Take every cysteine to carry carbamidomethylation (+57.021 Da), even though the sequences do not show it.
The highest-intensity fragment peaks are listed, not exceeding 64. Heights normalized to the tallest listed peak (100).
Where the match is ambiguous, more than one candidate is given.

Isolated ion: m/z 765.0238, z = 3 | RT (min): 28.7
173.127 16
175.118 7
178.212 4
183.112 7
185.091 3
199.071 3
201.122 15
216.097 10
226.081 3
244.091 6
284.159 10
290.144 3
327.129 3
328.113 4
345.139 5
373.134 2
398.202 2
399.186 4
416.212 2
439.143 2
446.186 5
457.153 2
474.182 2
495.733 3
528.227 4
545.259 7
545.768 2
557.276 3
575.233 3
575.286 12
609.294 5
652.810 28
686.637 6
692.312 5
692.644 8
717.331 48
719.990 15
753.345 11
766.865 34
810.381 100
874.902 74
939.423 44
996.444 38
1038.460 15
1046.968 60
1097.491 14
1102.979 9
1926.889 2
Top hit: VTTNEESVESQVAAASDERDR (99%)
PTMs: none
Monoisotopic mass: 2292.0466 Da
Matched intensity: 88%
Bond coverage: 14 of 20
Measured neutral mass: 2292.050 Da
Annotation: a2 at 173.127 | y1 at 175.118 | b2-H2O at 183.112 | b2 at 201.122 | int TN at 216.097 | int NE-H2O at 226.081 | int NE at 244.091 | b3-H2O at 284.159 | y2 at 290.144 | int TNE-H2O at 327.129 | int TNE at 345.139 | int NEE at 373.134 | b4-H2O at 398.202 | b4-NH3 at 399.186 | b4 at 416.212 | int TTNE at 446.186 | int TNEE at 474.182 | y9 2+ at 495.733 | b5-NH3 at 528.227 | b5 at 545.259 | y4-H2O at 557.276 | y4 at 575.286 | y11 2+ at 609.294 | y12 2+ at 652.810 | y13 2+ at 717.331 | y14 2+ at 766.865 | y15 2+ at 810.381 | y16 2+ at 874.902 | y17 2+ at 939.423 | y18 2+ at 996.444 | y19-NH3 2+ at 1038.460 | y19 2+ at 1046.968 | y20 2+ at 1097.491

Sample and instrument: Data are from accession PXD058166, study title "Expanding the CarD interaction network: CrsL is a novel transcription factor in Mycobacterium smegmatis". The sample was obtained from Mycolicibacterium smegmatis. Sample details: material: cells; genotype: ApeB-FLAG; treatment: anhydrotetracycline induction; dose: 10 ng/mL anhydrotetracycline; time: stationary phase (24 h); medium: Middlebrook 7H9 with 0.2% glycerol and 0.05% Tween 80; extract: anti-FLAG immunoprecipitation eluate. The digesting enzyme was trypsin. MS instrument: Orbitrap Fusion Lumos | fragmentation: HCD.